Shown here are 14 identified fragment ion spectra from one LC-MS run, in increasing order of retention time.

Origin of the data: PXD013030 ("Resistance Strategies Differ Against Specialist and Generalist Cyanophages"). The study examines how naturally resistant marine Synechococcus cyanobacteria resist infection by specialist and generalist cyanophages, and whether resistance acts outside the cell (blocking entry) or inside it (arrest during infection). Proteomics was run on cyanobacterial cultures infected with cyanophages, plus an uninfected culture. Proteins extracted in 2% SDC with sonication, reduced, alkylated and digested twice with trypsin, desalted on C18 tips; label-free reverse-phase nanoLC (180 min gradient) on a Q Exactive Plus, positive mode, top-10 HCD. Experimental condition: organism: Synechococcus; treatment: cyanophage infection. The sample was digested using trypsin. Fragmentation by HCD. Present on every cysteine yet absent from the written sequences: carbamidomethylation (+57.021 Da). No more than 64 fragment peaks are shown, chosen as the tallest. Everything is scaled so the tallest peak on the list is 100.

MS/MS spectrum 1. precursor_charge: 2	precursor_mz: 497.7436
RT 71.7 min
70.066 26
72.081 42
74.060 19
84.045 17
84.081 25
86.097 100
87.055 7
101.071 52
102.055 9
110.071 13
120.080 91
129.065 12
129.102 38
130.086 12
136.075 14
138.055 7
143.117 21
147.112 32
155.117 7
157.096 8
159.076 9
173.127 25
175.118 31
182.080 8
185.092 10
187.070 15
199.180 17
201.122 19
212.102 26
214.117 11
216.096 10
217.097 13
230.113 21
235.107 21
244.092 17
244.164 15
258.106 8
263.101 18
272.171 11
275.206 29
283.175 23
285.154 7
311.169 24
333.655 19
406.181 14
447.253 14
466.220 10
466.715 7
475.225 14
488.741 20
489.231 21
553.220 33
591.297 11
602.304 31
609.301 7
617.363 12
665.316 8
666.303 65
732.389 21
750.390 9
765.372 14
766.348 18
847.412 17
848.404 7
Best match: GATVIM(ox)ACR (very strong)
PTMs: oxidation on M6; Calculated monoisotopic mass: 993.4736 Da; Bonds covered: 6 of 8; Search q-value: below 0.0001; Neutral mass: 993.473 Da
Ions assigned: V immonium = 72.08; T immonium = 74.06; L/I immonium = 86.10; a2 = 101.07; b2 = 129.07; y1 = 175.12; b3-H2O = 212.10; b3 = 230.11; b4-H2O = 311.17; y5++ = 333.66; y3 = 406.18; p-H2O++ = 488.74; p-NH3++ = 489.23; y4 = 553.22; y5-CH4SO = 602.30; y5 = 666.30; y6 = 765.37; y7-H2O = 848.40

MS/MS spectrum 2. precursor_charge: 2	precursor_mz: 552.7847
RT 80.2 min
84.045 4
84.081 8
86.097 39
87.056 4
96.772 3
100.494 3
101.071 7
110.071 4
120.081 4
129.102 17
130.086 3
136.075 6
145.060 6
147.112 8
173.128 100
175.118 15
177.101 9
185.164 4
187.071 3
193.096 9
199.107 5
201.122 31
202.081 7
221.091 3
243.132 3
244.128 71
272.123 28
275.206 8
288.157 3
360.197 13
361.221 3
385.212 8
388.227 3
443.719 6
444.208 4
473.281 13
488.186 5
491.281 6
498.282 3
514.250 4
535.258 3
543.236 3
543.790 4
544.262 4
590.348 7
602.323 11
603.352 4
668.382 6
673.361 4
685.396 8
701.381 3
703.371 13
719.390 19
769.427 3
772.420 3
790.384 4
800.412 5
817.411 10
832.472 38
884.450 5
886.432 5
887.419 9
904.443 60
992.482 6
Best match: SISNTELGQR (very strong)
PTMs: none; Calculated monoisotopic mass: 1103.5571 Da; Bonds covered: 7 of 9; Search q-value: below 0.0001; Neutral mass: 1103.555 Da
Ions assigned: E-H2O immonium = 84.05; L/I immonium = 86.10; N immonium = 87.06; Q immonium = 101.07; a2 = 173.13; y1 = 175.12; b2 = 201.12; internal-SN = 202.08; internal-EL = 243.13; b3 = 288.16; y3 = 360.20; y8-H2O++ = 443.72; y8-NH3++ = 444.21; y4 = 473.28; y5 = 602.32; y6 = 703.37; y7 = 817.41; y8-H2O = 886.43; y8-NH3 = 887.42; y8 = 904.44

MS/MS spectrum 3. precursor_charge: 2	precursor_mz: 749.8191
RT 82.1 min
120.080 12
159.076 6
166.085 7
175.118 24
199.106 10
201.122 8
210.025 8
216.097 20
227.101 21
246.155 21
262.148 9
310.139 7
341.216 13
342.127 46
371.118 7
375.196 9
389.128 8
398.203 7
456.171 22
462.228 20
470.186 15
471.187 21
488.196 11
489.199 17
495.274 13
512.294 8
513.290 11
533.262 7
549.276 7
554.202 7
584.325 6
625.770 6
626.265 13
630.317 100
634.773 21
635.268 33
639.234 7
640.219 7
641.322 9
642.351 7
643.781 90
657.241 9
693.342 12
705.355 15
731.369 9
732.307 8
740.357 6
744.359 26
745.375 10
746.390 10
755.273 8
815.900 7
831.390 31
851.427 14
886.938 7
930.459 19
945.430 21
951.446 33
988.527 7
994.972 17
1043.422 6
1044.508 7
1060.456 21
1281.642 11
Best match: (pyro)-QTPEDNSNPASEAR (very strong)
PTMs: cyclisation to pyroglutamate on the N-terminus; Calculated monoisotopic mass: 1497.6332 Da; Bonds covered: 12 of 13; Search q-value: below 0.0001; Neutral mass: 1497.624 Da
Ions assigned: internal-AS = 159.08; y1 = 175.12; internal-TP = 199.11; internal-PE = 227.10; y2 = 246.16; b3 = 310.14; internal-PED = 342.13; y3 = 375.20; internal-PEDN = 456.17; y4 = 462.23; y5 = 533.26; b5 = 554.20; y6 = 630.32; y12-H2O++ = 634.77; y12-NH3++ = 635.27; y12++ = 643.78; internal-PEDNSN = 657.24; y7 = 744.36; b7 = 755.27; y8 = 831.39; y9 = 945.43; y10-NH3 = 1043.42; y10 = 1060.46

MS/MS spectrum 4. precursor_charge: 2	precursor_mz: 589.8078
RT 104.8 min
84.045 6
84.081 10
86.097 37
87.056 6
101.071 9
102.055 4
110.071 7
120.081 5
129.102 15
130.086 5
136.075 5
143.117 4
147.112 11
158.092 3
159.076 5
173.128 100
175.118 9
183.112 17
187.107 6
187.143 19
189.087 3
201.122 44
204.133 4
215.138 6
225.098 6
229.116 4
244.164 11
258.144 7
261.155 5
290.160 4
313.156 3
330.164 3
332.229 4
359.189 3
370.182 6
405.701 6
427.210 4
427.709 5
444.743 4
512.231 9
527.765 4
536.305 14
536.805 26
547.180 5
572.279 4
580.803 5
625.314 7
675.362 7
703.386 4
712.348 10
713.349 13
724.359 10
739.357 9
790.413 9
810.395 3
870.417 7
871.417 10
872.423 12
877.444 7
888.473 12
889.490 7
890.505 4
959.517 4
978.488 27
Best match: TVTSSGMTGLPK (very strong)
PTMs: none; Calculated monoisotopic mass: 1177.6013 Da; Bonds covered: 5 of 11; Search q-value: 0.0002; Neutral mass: 1177.601 Da
Ions assigned: K-NH3 immonium = 84.08; L/I immonium = 86.10; y1-H2O = 129.10; y1-NH3 = 130.09; y1 = 147.11; internal-TG = 159.08; a2 = 173.13; b2-H2O = 183.11; internal-TS = 189.09; b2 = 201.12; y2 = 244.16; p-H2O++ = 580.80; y8 = 790.41; y9 = 877.44; y10 = 978.49

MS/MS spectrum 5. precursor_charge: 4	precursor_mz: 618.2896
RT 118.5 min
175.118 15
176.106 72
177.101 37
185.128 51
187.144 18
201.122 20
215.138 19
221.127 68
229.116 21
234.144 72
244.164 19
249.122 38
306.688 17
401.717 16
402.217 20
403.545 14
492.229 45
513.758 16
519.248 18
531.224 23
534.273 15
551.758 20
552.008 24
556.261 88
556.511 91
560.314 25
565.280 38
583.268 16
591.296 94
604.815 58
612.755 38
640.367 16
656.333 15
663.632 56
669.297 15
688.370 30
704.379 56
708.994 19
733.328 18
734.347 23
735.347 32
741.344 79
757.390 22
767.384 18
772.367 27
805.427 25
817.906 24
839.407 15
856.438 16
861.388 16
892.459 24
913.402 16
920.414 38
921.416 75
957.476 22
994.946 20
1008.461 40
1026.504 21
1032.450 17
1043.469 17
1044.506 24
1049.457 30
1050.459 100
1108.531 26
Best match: FTPGIECHTHEYIQTGHLDSK (strong)
PTMs: only the fixed ones; Calculated monoisotopic mass: 2469.1383 Da; Bonds covered: 4 of 20; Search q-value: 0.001; Neutral mass: 2469.129 Da
Ions assigned: a2 = 221.13; y2 = 234.14; b2 = 249.12; y19++++ = 556.26; y19++++ M+1 = 556.51; y6 = 656.33; y18+++ = 708.99; y19+++ = 741.34

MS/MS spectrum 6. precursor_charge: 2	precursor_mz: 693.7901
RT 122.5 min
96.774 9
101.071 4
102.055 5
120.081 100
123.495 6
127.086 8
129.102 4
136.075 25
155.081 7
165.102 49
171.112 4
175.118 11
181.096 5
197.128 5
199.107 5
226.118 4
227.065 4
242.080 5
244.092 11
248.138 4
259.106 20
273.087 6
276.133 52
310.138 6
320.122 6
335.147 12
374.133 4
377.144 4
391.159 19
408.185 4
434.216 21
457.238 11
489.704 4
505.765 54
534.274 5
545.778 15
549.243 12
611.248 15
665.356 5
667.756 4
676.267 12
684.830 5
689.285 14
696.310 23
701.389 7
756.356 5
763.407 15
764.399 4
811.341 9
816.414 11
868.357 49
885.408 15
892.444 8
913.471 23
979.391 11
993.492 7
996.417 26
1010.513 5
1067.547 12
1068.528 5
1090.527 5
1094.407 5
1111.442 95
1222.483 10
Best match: FQDQGDFDVCR (very strong)
PTMs: only the fixed ones; Calculated monoisotopic mass: 1385.5670 Da; Bonds covered: 9 of 10; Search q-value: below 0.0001; Neutral mass: 1385.566 Da
Ions assigned: Q immonium = 101.07; F immonium = 120.08; y1 = 175.12; internal-QD = 244.09; a2 = 248.14; b2-NH3 = 259.11; b2 = 276.13; internal-GDF = 320.12; y2 = 335.15; b3-NH3 = 374.13; b3 = 391.16; y3 = 434.22; y8-H2O++ = 489.70; y4 = 549.24; y10-H2O++ = 611.25; y5 = 696.31; y6 = 811.34; y7 = 868.36; y8-NH3 = 979.39; y8 = 996.42; y9-NH3 = 1094.41; y9 = 1111.44; y10-NH3 = 1222.48

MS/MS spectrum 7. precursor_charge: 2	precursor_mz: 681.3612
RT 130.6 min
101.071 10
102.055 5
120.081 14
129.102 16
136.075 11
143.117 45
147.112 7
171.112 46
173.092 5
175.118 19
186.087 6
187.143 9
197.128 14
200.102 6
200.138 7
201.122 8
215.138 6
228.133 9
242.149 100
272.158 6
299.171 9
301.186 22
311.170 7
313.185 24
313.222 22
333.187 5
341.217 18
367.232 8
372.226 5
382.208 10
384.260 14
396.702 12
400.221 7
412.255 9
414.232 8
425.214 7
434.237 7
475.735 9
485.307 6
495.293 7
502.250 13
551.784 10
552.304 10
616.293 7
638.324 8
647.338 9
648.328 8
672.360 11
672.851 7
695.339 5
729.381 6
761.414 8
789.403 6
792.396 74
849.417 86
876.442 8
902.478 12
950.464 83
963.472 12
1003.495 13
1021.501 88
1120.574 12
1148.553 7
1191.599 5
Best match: GLAVATGPGGFTGTR (very strong)
PTMs: none; Calculated monoisotopic mass: 1360.7099 Da; Bonds covered: 11 of 14; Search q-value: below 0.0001; Neutral mass: 1360.708 Da
Ions assigned: F immonium = 120.08; a2 = 143.12; b2 = 171.11; internal-AT = 173.09; y1 = 175.12; b3 = 242.15; internal-VAT = 272.16; a4 = 313.22; y3 = 333.19; b4 = 341.22; a5 = 384.26; y8++ = 396.70; b5 = 412.26; y9++ = 425.21; y4 = 434.24; y10++ = 475.74; b6-H2O = 495.29; y11-H2O++ = 502.25; y12-H2O++ = 551.78; y6 = 638.32; p-H2O++ = 672.36; p-NH3++ = 672.85; y7 = 695.34; y8 = 792.40; y9 = 849.42; y10 = 950.46; y11-H2O = 1003.50; y11 = 1021.50; y12 = 1120.57; y13 = 1191.60

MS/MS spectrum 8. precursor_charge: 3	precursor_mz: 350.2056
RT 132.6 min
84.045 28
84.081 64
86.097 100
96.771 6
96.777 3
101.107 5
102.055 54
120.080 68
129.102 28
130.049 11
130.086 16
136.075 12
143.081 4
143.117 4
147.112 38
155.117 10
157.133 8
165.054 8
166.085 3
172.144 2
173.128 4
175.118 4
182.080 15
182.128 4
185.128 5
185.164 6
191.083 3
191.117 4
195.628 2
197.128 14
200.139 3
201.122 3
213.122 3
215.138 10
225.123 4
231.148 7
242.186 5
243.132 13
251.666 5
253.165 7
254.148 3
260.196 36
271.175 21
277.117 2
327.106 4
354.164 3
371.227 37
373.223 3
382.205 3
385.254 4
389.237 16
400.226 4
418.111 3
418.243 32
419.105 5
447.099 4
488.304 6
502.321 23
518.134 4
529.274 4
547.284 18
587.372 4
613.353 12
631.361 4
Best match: KAAFEIELK (very strong)
PTMs: none; Calculated monoisotopic mass: 1047.5964 Da; Bonds covered: 7 of 8; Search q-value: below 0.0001; Neutral mass: 1047.595 Da
Ions assigned: E-H2O immonium = 84.05; K-NH3 immonium = 84.08; L/I immonium = 86.10; a1 = 101.11; E immonium = 102.06; F immonium = 120.08; y1-H2O = 129.10; y1-NH3 = 130.09; internal-AA = 143.08; y1 = 147.11; a2 = 172.14; b2-H2O = 182.13; b2 = 200.14; internal-EI-CO = 215.14; internal-EI-H2O = 225.12; y2-H2O = 242.19; internal-EI = 243.13; y4++ = 251.67; b3-H2O = 253.17; b3-NH3 = 254.15; y2 = 260.20; b3 = 271.18; internal-FE = 277.12; y3-H2O = 371.23; y3 = 389.24; b4 = 418.24; y4 = 502.32; b5-H2O = 529.27; b5 = 547.28; y5-H2O = 613.35; y5 = 631.36

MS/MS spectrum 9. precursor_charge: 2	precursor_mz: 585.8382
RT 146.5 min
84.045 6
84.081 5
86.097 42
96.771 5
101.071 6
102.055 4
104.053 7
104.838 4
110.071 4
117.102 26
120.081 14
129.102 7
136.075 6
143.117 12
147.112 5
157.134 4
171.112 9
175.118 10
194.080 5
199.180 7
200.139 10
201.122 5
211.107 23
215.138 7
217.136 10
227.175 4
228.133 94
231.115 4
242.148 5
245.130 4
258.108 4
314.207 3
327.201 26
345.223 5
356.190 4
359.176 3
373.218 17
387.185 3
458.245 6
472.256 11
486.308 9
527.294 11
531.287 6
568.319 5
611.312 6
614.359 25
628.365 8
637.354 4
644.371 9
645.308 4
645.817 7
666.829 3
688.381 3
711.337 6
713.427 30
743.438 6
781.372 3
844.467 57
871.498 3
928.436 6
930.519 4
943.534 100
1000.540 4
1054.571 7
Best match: VQVMVQLPTR (very strong)
PTMs: none; Calculated monoisotopic mass: 1169.6591 Da; Bonds covered: 6 of 9; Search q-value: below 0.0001; Neutral mass: 1169.662 Da
Ions assigned: Q-NH3 immonium = 84.05; L/I immonium = 86.10; Q immonium = 101.07; M immonium = 104.05; y1 = 175.12; a2 = 200.14; b2-NH3 = 211.11; b2 = 228.13; internal-VM = 231.12; internal-QL = 242.15; b3 = 327.20; y3-NH3 = 356.19; internal-QVM = 359.18; y3 = 373.22; b4 = 458.25; internal-MVQL = 472.26; y9-H2O++ = 527.29; y5 = 614.36; y6 = 713.43; y7 = 844.47; y8 = 943.53; y9-NH3 = 1054.57

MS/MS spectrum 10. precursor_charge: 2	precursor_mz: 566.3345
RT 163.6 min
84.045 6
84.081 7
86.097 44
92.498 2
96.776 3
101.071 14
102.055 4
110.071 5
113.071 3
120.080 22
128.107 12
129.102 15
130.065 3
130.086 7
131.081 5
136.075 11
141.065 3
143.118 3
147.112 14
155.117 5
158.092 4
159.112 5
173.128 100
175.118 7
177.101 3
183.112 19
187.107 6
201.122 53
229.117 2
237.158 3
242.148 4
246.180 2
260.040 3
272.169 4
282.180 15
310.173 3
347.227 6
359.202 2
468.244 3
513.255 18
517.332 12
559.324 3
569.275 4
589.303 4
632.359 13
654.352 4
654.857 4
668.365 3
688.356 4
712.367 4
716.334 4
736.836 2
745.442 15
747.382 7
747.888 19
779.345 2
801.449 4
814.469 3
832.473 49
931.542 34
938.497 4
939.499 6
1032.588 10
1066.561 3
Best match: VTVSLDGLTVK (very strong)
PTMs: none; Calculated monoisotopic mass: 1130.6547 Da; Bonds covered: 9 of 10; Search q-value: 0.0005; Neutral mass: 1130.654 Da
Ions assigned: K-NH3 immonium = 84.08; L/I immonium = 86.10; y1-H2O = 129.10; y1-NH3 = 130.09; y1 = 147.11; internal-VS-CO = 159.11; a2 = 173.13; b2-H2O = 183.11; internal-VS = 187.11; b2 = 201.12; internal-LD = 229.12; y2 = 246.18; b3-H2O = 282.18; y3 = 347.23; y5 = 517.33; y6 = 632.36; y7 = 745.44; y8-H2O = 814.47; y8 = 832.47; y9 = 931.54; y10 = 1032.59
Another precursor seems to contribute: TVADIQQHLESLSPR/3 at m/z 565.30, with y1 = 175.12; y2 = 272.17; y3 = 359.20; y6 = 688.36; y7 = 801.45; y8 = 938.50; y9 = 1066.56

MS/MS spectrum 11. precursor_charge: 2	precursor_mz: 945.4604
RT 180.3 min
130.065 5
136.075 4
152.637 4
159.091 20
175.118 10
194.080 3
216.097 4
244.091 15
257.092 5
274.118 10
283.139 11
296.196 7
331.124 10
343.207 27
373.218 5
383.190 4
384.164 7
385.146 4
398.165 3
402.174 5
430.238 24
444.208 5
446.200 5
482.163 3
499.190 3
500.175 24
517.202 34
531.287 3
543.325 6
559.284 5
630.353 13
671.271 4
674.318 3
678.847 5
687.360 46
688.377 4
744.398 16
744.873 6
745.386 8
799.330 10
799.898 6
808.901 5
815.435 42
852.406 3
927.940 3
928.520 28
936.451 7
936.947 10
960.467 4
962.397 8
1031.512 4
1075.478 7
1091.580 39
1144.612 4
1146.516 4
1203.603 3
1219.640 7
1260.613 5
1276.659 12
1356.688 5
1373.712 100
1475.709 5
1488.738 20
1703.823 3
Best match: WSQDPGQYIANSLSPAR (very strong)
PTMs: none; Calculated monoisotopic mass: 1888.9068 Da; Bonds covered: 15 of 16; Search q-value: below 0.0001; Neutral mass: 1888.906 Da
Ions assigned: Y immonium = 136.08; W immonium = 159.09; y1 = 175.12; internal-SQ = 216.10; internal-QD = 244.09; b2 = 274.12; internal-PGQ = 283.14; internal-SQD = 331.12; y3 = 343.21; b3-H2O = 384.16; b3-NH3 = 385.15; internal-QDPG = 398.17; b3 = 402.17; y4 = 430.24; internal-PGQY = 446.20; b4-H2O = 499.19; b4-NH3 = 500.18; b4 = 517.20; y5 = 543.33; internal-PGQYI = 559.28; y6 = 630.35; b6 = 671.27; y13-NH3++ = 678.85; y13++ = 687.36; y7 = 744.40; y14++ = 744.87; b7 = 799.33; y15-H2O++ = 799.90; y15++ = 808.90; y8 = 815.44; y9 = 928.52; p-H2O++ = 936.45; p-NH3++ = 936.95; b8 = 962.40; b9 = 1075.48; y10 = 1091.58; b10 = 1146.52; y11 = 1219.64; y12 = 1276.66; y13-NH3 = 1356.69; y13 = 1373.71; y14 = 1488.74; y16 = 1703.82
Another precursor seems to contribute: LTVVNTGSDMELLAAPTR/2 at m/z 944.49, with y3 = 373.22; y11 = 1203.60; b12 = 1260.61; y14 = 1475.71

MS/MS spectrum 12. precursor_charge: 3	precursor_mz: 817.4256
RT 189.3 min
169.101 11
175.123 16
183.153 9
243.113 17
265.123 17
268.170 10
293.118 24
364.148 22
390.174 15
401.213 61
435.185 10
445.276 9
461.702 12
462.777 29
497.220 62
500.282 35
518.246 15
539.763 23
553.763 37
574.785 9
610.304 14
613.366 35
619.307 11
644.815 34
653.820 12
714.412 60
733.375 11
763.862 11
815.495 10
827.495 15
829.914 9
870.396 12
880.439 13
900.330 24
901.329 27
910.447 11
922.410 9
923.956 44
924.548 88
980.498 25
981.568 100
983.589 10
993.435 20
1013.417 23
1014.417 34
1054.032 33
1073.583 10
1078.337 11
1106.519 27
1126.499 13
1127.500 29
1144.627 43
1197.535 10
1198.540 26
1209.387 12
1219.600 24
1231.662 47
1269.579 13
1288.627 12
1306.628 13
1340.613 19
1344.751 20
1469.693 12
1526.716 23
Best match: APVGSSNHNEILSYGPLTLVPER (very strong)
PTMs: none; Calculated monoisotopic mass: 2449.2601 Da; Bonds covered: 11 of 22; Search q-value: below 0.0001; Neutral mass: 2449.255 Da
Ions assigned: y3 = 401.21; y8++ = 462.78; b10++ = 497.22; y4 = 500.28; b11++ = 553.76; b12++ = 610.30; y5 = 613.37; b13-H2O++ = 644.82; b13++ = 653.82; y6 = 714.41; b15++ = 763.86; y7 = 827.50; b18-H2O++ = 910.45; y8 = 924.55; y9 = 981.57; b10 = 993.44; b11 = 1106.52; y10 = 1144.63; b12 = 1219.60; y11 = 1231.66; b13-H2O = 1288.63; b13 = 1306.63; y12 = 1344.75; b14 = 1469.69; b15 = 1526.72

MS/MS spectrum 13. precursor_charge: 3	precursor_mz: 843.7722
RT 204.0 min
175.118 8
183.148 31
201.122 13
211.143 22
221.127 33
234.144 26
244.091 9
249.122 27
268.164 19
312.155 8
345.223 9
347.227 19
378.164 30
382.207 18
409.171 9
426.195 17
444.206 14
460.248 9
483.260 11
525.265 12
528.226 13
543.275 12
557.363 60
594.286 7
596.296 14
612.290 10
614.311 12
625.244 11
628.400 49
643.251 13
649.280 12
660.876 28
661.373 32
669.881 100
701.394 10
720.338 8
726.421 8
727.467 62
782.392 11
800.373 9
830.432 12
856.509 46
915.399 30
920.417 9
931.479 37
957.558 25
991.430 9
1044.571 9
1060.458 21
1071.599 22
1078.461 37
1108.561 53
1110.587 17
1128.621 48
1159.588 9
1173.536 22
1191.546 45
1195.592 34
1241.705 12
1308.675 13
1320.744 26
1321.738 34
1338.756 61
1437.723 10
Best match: SLGGEVAGEDYLPLGNTEVAPIISK (very strong)
PTMs: none; Calculated monoisotopic mass: 2528.3010 Da; Bonds covered: 18 of 24; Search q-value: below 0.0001; Neutral mass: 2528.295 Da
Ions assigned: internal-LP-CO = 183.15; b2 = 201.12; internal-LP = 211.14; y2 = 234.14; internal-GGE = 244.09; internal-PLG = 268.16; y3 = 347.23; internal-PLGN = 382.21; b5-H2O = 426.20; b5 = 444.21; b6-H2O = 525.27; b6 = 543.28; y5 = 557.36; b7-H2O = 596.30; b7 = 614.31; y6 = 628.40; y13-H2O++ = 660.88; y13-NH3++ = 661.37; y13++ = 669.88; y14++ = 726.42; y7 = 727.47; b9 = 800.37; y8 = 856.51; b10 = 915.40; y9 = 957.56; b11-H2O = 1060.46; y10 = 1071.60; b11 = 1078.46; y11 = 1128.62; b12-H2O = 1173.54; b12 = 1191.55; y12 = 1241.71; y13-H2O = 1320.74; y13-NH3 = 1321.74; y13 = 1338.76

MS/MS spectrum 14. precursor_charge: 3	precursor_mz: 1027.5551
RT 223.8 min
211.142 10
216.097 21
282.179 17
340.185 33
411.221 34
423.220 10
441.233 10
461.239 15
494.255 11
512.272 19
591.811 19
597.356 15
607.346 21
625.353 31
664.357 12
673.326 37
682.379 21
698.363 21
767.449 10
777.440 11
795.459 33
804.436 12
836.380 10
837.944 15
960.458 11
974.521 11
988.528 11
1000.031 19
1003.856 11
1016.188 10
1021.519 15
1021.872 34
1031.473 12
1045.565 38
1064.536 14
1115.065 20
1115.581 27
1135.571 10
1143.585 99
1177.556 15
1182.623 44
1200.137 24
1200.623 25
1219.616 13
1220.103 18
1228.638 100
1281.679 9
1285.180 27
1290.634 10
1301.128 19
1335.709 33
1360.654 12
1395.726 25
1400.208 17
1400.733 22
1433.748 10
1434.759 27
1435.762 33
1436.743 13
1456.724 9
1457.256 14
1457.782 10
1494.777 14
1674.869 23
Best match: APLETLGLGTEYDILVNVHGGGLTGQSGAIK (strong)
PTMs: none; Calculated monoisotopic mass: 3079.6190 Da; Bonds covered: 18 of 30; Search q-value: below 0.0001; Neutral mass: 3079.643 Da
Ions assigned: internal-PL = 211.14; internal-QS = 216.10; b3 = 282.18; internal-PLE = 340.19; b4 = 411.22; internal-PLET = 441.23; b5-H2O = 494.26; b5 = 512.27; y13++ = 591.81; a6 = 597.36; b6-H2O = 607.35; b6 = 625.35; b7-H2O = 664.36; b7 = 682.38; y15++ = 698.36; b8-H2O = 777.44; b8 = 795.46; y17++ = 804.44; y11 = 988.53; y20++ = 1000.03; y30+++ = 1003.86; p-H2O+++ = 1021.52; p-NH3+++ = 1021.87; y12 = 1045.57; y21++ = 1064.54; y22++ = 1115.07; y23++ = 1143.59; y13 = 1182.62; y24++ = 1200.14; y25-H2O++ = 1219.62; y25-NH3++ = 1220.10; y25++ = 1228.64; y14 = 1281.68; y26++ = 1285.18; y27++ = 1335.71; b13 = 1360.65; y15 = 1395.73; y28++ = 1400.21; y16 = 1494.78